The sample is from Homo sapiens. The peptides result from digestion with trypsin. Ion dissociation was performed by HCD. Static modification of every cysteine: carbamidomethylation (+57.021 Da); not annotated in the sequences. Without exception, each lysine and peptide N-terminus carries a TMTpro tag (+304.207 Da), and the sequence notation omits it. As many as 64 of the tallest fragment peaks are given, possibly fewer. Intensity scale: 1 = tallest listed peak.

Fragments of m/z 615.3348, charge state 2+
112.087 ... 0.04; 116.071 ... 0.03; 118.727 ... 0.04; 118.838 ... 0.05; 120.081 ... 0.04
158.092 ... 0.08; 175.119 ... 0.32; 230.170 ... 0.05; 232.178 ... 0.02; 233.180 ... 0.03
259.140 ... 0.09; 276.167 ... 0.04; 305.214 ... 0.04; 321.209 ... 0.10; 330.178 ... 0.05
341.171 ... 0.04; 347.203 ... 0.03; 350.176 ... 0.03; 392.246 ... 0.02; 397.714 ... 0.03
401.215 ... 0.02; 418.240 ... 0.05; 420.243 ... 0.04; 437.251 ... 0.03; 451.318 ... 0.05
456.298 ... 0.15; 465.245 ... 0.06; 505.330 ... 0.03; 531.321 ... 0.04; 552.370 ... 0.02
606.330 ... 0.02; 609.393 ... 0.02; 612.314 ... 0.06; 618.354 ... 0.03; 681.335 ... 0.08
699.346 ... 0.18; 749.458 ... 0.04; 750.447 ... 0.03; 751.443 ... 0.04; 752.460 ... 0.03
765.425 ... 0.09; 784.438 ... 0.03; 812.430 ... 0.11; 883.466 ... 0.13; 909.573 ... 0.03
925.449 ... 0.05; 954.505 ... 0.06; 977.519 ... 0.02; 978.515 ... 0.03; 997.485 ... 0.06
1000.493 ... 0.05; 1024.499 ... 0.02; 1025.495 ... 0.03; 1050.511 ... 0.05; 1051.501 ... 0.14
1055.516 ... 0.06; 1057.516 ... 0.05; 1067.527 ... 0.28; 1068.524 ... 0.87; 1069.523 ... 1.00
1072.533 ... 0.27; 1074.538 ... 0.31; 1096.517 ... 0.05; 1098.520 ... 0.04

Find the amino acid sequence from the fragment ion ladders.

The precursor has m/z 615.3348 and charge 2+, which gives a neutral mass of 1228.655 Da.

The y series goes from the C-terminus, and its starting value is water plus a proton (19.018):
y1 175.119: +156.101 = R
y2 276.167: +101.048 = T
y3 347.203: +71.036 = A
y4 418.240: +71.037 = A
y5 531.321: +113.081 = L/I
y6 618.354: +87.033 = S
y7 765.425: +147.071 = F
The whole peptide (MH+) lies 464.24 above the last y ion, matching C(+57.02) with the terminal +304.21

b series read N-terminus first; origin at a proton (1.007):
b1 465.245: +464.238 = C(+57.02) with the terminal +304.21
b2 612.314: +147.069 = F
b3 699.346: +87.032 = S
b4 812.430: +113.084 = L/I
b5 883.466: +71.036 = A
b6 954.505: +71.039 = A
MH+ minus water minus the last b ion: 257.15 = a gap that may be R + T (this step gives no order)

The peptide that matches is CFSLAATR, with a calculated mass of 1228.656 Da. Note that the steps do not separate L from I.

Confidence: 99%
Peak identities:
- imm(R-NH3), 112.09
- imm(F), 120.08
- y1-NH3, 158.09
- y1, 175.12
- y2-NH3, 259.14
- y2, 276.17
- intact tag, 305.21
- y3-NH3, 330.18
- y3, 347.20
- y4-NH3, 401.22
- y4, 418.24
- a1, 437.25
- b1, 465.25
- y5, 531.32
- parent-H2O^2, 606.33
- b2, 612.31
- y6, 618.35
- b3-H2O, 681.34
- b3, 699.35
- y7, 765.43
- a4, 784.44
- b4, 812.43
- b5, 883.47
- b6, 954.51